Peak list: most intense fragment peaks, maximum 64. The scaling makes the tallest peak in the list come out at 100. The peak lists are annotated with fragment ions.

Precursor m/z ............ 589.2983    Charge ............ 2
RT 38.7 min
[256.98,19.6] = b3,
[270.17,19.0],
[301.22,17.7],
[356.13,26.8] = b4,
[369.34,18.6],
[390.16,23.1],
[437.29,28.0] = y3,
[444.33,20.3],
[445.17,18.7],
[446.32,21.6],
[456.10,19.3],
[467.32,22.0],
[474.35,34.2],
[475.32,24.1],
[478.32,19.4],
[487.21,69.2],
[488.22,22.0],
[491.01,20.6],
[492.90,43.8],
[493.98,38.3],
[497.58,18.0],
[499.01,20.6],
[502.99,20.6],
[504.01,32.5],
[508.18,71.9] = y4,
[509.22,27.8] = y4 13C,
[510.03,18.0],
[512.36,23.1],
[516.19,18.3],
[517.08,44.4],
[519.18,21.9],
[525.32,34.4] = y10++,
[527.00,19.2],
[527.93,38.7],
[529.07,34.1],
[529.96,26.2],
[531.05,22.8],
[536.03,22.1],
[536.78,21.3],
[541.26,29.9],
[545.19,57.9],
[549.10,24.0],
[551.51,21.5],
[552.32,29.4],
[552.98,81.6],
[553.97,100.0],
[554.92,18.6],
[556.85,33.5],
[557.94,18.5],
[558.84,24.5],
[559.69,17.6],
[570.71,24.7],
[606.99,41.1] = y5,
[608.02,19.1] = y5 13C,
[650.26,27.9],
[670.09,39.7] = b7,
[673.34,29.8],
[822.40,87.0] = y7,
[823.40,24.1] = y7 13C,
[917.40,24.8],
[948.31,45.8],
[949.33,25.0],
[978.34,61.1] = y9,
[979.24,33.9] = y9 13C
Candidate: (+57.02)-AAGVSQVAFDR
Reliability: moderate, 75%
Lower-ranked matches: none found
Measured neutral mass: 1176.582 Da

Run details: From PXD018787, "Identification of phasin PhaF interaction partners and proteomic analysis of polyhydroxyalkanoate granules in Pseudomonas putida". organism=Pseudomonas putida KT2440. The sample: strain: KT2440; material: PHA granules; medium: M63 nitrogen-limited minimal medium with 15 mM sodium octanoate; time: 24 hours; extract: glycerol gradient granule isolation. Protein digestion was performed with trypsin. Fragmentation: CID; instrument: LTQ Orbitrap Velos. Fragments were measured at unit resolution, so match them within 0.5 m/z.